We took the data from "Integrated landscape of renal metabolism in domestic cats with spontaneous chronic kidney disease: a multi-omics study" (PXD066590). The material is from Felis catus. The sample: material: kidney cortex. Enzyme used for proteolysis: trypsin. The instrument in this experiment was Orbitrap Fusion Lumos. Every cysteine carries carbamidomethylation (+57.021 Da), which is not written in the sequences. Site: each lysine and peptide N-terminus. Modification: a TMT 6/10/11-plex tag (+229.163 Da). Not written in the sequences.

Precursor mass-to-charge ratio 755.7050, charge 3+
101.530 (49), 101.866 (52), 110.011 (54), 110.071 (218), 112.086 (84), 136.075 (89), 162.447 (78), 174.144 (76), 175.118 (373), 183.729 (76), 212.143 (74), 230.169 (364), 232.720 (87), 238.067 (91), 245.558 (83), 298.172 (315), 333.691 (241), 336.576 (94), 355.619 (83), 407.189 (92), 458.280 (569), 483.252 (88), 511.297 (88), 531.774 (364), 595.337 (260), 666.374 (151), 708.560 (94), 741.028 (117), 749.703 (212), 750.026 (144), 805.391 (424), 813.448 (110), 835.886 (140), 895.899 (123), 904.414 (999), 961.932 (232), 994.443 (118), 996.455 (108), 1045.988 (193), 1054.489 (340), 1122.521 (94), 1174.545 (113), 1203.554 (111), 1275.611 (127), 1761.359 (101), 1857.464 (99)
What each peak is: 175.118 y1 +R, 805.391 y7, 531.774 y9^2 +TR, 835.886 y14^2, 904.414 y15^2 +H, 961.932 y16^2 +D, 458.280 b2 +LD, 595.337 b3 +H, 298.172 b3^2, 666.374 b4 +A, 333.691 b4^2, 813.448 b5 +F, 1203.554 b8 +CTE, 1045.988 b16^2, 1174.545 y10-17, 1275.611 y11-17, 895.899 y15-17^2, 749.703 p-18^3, 750.026 p-17^3, 110.071 imm(H), 112.086 imm(R-17), 136.075 imm(Y), 230.169 whole tag
Candidates:
1. LDHAFCTETRPYNQGAR (prob. 0.99)
PTMs: only the fixed ones
Error: -1.2 ppm
Bond coverage: 8 of 16
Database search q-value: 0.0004
Source protein: Methylthioribose-1-phosphate isomerase (MRI1, A0ABI8AST3)
Residues: 193-209
Protein's organism: Felis catus
Residues the ladder does not order: C6-E8, T9-R10, P11-A16